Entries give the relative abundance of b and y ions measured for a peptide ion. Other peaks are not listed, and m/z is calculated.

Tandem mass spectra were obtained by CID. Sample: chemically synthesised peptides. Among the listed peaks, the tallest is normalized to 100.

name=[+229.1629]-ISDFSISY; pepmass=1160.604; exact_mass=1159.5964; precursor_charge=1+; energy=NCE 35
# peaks
343.2543  13 [b1]
430.2863  8 [b2]
545.3132  100 [b3]
692.3817  29 [b4]
779.4137  68 [b5]
892.4977  42 [b6]
979.5298  31 [b7]
$$$$

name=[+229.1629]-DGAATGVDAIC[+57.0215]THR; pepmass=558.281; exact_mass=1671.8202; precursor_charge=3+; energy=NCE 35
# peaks
175.1190  6 [y1]
287.1317  8 [y4²⁺]
312.1779  9 [y2]
343.6738  12 [y5²⁺]
345.1971  2 [b1]
379.1923  26 [y6²⁺]
402.2186  8 [b2]
413.2256  24 [y3]
436.7058  27 [y7²⁺]
473.2557  14 [b3]
486.2400  11 [y8²⁺]
514.7507  11 [y9²⁺]
544.2928  32 [b4]
573.2562  100 [y4]
600.7932  3 [y11²⁺]
636.3117  2 [y12²⁺]
645.3405  30 [b5]
664.8224  2 [y13²⁺]
686.3403  46 [y5]
702.3620  70 [b6]
749.8615  14 [b13²⁺]
757.3774  26 [y6]
801.4304  19 [b7]
872.4043  54 [y7]
916.4573  22 [b8]
971.4727  2 [y8]
987.4944  24 [b9]
1028.4941  3 [y9]
1100.5785  5 [b10]
$$$$

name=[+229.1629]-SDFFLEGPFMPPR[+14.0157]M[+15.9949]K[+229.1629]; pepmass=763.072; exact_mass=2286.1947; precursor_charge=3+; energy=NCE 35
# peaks
317.2022  5 [b1]
376.2757  6 [y1]
432.2292  46 [b2]
444.2704  6 [y5²⁺]
509.7906  2 [y6²⁺]
523.3112  3 [y2]
579.2976  11 [b3]
583.3248  2 [y7²⁺]
631.8512  11 [y8²⁺]
660.3619  100 [y9²⁺]
693.4279  15 [y3]
724.8832  12 [y10²⁺]
726.3660  27 [b4]
781.4252  8 [y11²⁺]
790.4807  3 [y4]
839.4501  29 [b5]
854.9595  12 [y12²⁺]
882.9527  3 [b13²⁺]
887.5334  16 [y5]
928.4937  52 [y13²⁺]
956.4704  3 [b14²⁺]
968.4927  86 [b6]
986.0071  7 [y14²⁺]
1018.5739  2 [y6]
1025.5142  32 [b7]
1122.5669  1 [b8]
1165.6423  1 [y7]
1269.6353  12 [b9]
1319.7166  2 [y9]
1400.6758  9 [b10]
$$$$

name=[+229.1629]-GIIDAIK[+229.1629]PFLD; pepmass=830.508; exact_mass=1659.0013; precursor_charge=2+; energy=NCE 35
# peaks
287.1917  9 [b1]
400.2757  16 [b2]
491.2500  7 [y4]
513.3598  11 [b3]
585.3865  100 [b7²⁺]
628.3867  70 [b4]
630.8737  11 [y9²⁺]
633.9129  7 [b8²⁺]
687.4157  3 [y10²⁺]
699.4238  23 [b5]
707.4471  11 [b9²⁺]
812.5079  21 [b6]
848.5079  14 [y5]
961.5920  5 [y6]
1032.6292  27 [y7]
1147.6560  5 [y8]
1169.7659  9 [b7]
1260.7401  4 [y9]
1373.8242  1 [y10]
1413.8870  1 [b9]
$$$$

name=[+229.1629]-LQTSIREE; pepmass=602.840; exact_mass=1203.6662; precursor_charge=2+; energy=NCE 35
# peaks
277.1030  2 [y2]
343.2543  36 [b1]
433.2041  9 [y3]
464.7925  100 [b6²⁺]
471.3128  32 [b2]
529.3138  81 [b7²⁺]
546.2882  12 [y4]
572.3605  30 [b3]
633.3203  16 [y5]
659.3926  54 [b4]
734.3679  28 [y6]
772.4766  61 [b5]
862.4265  64 [y7]
$$$$

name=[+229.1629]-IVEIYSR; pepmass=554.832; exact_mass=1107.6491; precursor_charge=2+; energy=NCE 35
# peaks
175.1190  13 [y1]
262.1510  4 [y2]
343.2543  41 [b1]
425.2143  7 [y3]
442.3227  23 [b2]
538.2984  100 [y4]
571.3653  100 [b3]
667.3409  23 [y5]
684.4493  79 [b4]
766.4094  83 [y6]
847.5127  57 [b5]
934.5447  41 [b6]
$$$$

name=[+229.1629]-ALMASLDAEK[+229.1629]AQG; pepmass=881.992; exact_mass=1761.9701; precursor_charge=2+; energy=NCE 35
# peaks
301.2073  5 [b1]
414.2914  7 [b2]
416.7399  2 [y6²⁺]
545.3318  10 [b3]
574.3115  2 [y9²⁺]
616.3690  6 [b4]
632.3929  7 [y4]
675.3503  2 [y11²⁺]
703.4010  13 [b5]
731.8923  5 [y12²⁺]
744.9285  14 [b10²⁺]
761.4355  5 [y5]
780.4470  30 [b11²⁺]
816.4851  7 [b6]
832.4726  25 [y6]
844.4763  100 [b12²⁺]
931.5120  15 [b7]
947.4995  7 [y7]
1002.5491  3 [b8]
1060.5836  3 [y8]
1131.5917  5 [b9]
1147.6156  8 [y9]
1218.6527  7 [y10]
1349.6932  4 [y11]
1462.7773  3 [y12]
$$$$

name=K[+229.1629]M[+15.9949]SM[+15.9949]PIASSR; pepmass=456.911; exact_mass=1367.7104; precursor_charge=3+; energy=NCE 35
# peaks
175.1190  5 [y1]
253.1539  3 [b2²⁺]
262.1510  2 [y2]
296.6700  11 [b3²⁺]
315.6821  36 [y6²⁺]
349.1830  8 [y3]
370.1877  40 [b4²⁺]
389.1998  12 [y7²⁺]
418.7140  3 [b5²⁺]
420.2201  25 [y4]
432.7158  16 [y8²⁺]
475.2560  15 [b6²⁺]
505.3006  16 [b2]
506.2335  4 [y9²⁺]
510.7746  4 [b7²⁺]
533.3042  5 [y5]
554.2906  1 [b8²⁺]
592.3326  5 [b3]
597.8066  3 [b9²⁺]
630.3569  100 [y6]
739.3680  14 [b4]
777.3923  2 [y7]
864.4244  2 [y8]
$$$$

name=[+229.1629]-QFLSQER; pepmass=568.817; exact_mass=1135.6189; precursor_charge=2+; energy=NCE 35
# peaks
175.1190  27 [y1]
304.1616  4 [y2]
358.2288  57 [b1]
432.2201  6 [y3]
505.2972  62 [b2]
519.2521  23 [y4]
618.3813  88 [b3]
632.3362  30 [y5]
705.4133  41 [b4]
779.4046  91 [y6]
833.4719  47 [b5]
962.5145  100 [b6]
$$$$

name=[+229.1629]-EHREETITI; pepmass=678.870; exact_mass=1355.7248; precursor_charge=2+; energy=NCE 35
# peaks
233.1496  5 [y2]
359.2128  23 [b1]
391.2113  11 [b4²⁺]
447.2813  7 [y4]
455.7326  33 [b5²⁺]
496.2717  10 [b2]
506.2565  49 [b6²⁺]
562.7985  87 [b7²⁺]
576.3239  2 [y5]
613.3223  100 [b8²⁺]
652.3728  11 [b3]
781.4154  4 [b4]
861.4677  8 [y7]
910.4580  5 [b5]
998.5266  35 [y8]
1011.5057  4 [b6]
1124.5897  11 [b7]
$$$$

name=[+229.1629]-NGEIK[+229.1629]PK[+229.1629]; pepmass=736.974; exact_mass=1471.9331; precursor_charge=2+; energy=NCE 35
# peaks
344.2131  13 [b1]
376.2757  23 [y1]
401.2346  5 [b2]
472.3389  21 [y4²⁺]
473.3285  100 [y2]
500.8132  21 [b5²⁺]
530.2772  46 [b3]
536.8602  4 [y5²⁺]
549.3396  3 [b6²⁺]
565.3709  16 [y6²⁺]
643.3613  22 [b4]
830.5864  26 [y3]
943.6705  36 [y4]
1000.6191  81 [b5]
1072.7130  8 [y5]
1097.6719  7 [b6]
1129.7345  26 [y6]
$$$$

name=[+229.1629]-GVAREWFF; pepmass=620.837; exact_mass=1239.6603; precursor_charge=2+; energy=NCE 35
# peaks
287.1917  7 [b1]
307.2028  15 [b4²⁺]
313.1547  15 [y2]
371.7241  30 [b5²⁺]
386.2601  14 [b2]
428.2110  2 [y6²⁺]
457.2972  17 [b3]
464.7637  43 [b6²⁺]
477.7452  2 [y7²⁺]
499.2340  4 [y3]
538.2980  100 [b7²⁺]
613.3983  6 [b4]
742.4409  4 [b5]
784.3777  3 [y5]
855.4148  18 [y6]
928.5202  7 [b6]
954.4832  8 [y7]
1075.5886  5 [b7]
$$$$